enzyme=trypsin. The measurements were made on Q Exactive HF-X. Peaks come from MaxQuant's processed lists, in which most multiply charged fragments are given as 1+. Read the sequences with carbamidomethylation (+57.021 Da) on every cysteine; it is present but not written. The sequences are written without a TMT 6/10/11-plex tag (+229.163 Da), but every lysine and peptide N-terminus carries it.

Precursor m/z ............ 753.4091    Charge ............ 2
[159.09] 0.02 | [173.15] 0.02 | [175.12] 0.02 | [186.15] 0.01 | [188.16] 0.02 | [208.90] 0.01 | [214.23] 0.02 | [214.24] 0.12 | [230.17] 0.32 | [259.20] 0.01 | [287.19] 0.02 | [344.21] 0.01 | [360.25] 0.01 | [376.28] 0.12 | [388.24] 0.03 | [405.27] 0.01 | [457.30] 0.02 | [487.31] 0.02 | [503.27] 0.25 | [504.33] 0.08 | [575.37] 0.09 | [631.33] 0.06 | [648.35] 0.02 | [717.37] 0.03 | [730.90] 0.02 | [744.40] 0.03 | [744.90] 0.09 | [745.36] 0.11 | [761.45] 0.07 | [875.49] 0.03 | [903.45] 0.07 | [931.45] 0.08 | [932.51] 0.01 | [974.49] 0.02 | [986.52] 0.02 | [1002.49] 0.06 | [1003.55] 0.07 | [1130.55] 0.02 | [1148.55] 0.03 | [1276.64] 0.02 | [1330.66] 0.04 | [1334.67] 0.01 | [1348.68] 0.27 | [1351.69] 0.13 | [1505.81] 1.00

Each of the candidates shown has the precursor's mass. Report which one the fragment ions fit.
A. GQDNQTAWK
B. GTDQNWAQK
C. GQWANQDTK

B, GTDQNWAQK. b and y ions with a match: 3 for A, 14 for B and 3 for C.

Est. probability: 0.99
Labelled peaks: 159.09 (W immonium); 230.17 (whole tag); 259.20 (a1); 287.19 (b1); 360.25 (a2); 376.28 (y1); 388.24 (b2); 487.31 (y2-NH3); 503.27 (b3); 504.33 (y2); 575.37 (y3); 631.33 (b4); 717.37 (a5); 744.40 (prec-H2O 2+); 744.90 (prec-NH3 2+); 745.36 (b5); 761.45 (y4); 875.49 (y5); 903.45 (a6); 931.45 (b6); 974.49 (a7); 986.52 (y6-NH3); 1002.49 (b7); 1003.55 (y6); 1130.55 (b8); 1505.81 (prec)